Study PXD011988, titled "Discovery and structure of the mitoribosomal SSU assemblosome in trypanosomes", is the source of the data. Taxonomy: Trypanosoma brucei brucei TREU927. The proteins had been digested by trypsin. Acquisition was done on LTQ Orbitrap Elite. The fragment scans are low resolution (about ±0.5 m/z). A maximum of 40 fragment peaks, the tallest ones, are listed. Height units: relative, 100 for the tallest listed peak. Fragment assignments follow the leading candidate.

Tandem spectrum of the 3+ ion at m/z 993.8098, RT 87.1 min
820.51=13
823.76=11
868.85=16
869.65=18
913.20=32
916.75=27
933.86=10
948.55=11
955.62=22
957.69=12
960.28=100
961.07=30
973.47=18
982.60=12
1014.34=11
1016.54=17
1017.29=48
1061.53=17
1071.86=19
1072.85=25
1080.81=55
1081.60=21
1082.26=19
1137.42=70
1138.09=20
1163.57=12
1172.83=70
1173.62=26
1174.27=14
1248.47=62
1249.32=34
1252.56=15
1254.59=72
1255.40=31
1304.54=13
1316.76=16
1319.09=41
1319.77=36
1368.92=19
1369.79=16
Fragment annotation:
- y13 2+, 823.76
- y15 2+ +AD, 916.75
- y16 2+ +S, 960.28
- y17 2+ +L, 1016.54
- y18 2+ +Q, 1080.81
- y19 2+ +L, 1137.42
- y20 2+ +A, 1172.83
- y21 2+ +Y, 1254.59
- y22 2+ +E, 1319.09
- y24 3+ +EV, 955.62
- b7, 820.51
- b8 +Q, 948.55
- b9 +L, 1061.53
Hits:
1) DEVEYALQLSADEFLDMYGFRKPDK (0.90)
Mods: none
Molecular formula: C134H199N31O44S
Calculated mass: 2978.4008 Da
Explained intensity: 47%
Backbone bonds with an ion: 10 of 24
From protein: Rhodanese domain-containing protein (Tb06.30P15.560, Q586G5)
Precursor neutral mass: 2978.408 Da
Stretches of unproven order: E2-V3, A11-D12, E13-K25